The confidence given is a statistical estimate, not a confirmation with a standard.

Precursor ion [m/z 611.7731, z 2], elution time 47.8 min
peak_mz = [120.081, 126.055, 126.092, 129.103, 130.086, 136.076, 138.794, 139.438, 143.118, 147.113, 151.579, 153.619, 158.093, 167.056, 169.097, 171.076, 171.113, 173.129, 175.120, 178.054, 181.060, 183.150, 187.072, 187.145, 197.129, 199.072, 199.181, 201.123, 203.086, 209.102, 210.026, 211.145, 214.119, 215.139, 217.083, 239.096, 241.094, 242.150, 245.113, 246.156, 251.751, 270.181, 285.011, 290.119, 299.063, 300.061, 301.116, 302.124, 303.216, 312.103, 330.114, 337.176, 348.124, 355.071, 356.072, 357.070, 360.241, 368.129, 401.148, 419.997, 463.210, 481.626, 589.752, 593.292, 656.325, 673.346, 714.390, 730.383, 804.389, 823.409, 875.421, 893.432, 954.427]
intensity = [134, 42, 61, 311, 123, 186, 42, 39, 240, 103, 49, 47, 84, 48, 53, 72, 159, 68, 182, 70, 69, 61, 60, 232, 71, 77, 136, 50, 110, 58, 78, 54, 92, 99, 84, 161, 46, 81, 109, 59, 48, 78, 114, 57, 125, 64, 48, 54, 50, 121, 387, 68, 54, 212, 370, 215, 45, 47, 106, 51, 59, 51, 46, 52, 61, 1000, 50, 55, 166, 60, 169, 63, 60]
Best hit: ESMAMPIQC(cam)R
Match confidence: high
Monoisotopic mass: 1221.5304 Da
Mass error: +1.0 ppm
Share of listed intensity explained: 31%
Bonds covered: 6 of 9
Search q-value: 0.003
Measured neutral mass: 1221.532 Da
Order not fixed by the main ion series: E1-S2, P6-I7, Q8-C9
Ions assigned: y(1)-NH3 (158.09), y(1) (175.12), b(2)-H2O (199.07), b(2) (217.08), SMA internal (290.12), b(3)-H2O (330.11), y(5) 2+ (337.18), b(3) (348.12), b(4)-H2O (401.15), y(3) (463.21), y(5)-NH3 (656.33), y(5) (673.35), y(6) (804.39), y(7) (875.42)

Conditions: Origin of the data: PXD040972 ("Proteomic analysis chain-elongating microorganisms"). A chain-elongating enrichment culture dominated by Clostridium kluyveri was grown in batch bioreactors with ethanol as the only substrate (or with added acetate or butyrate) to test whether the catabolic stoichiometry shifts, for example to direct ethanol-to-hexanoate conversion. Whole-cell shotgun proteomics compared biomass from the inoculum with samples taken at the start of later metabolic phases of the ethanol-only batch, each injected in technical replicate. Sample details: organism: Clostridium kluyveri-dominated enrichment culture; material: cell pellet; medium: mineral medium. Protein digestion was performed with trypsin. Precursors were fragmented using HCD; instrument: Q Exactive.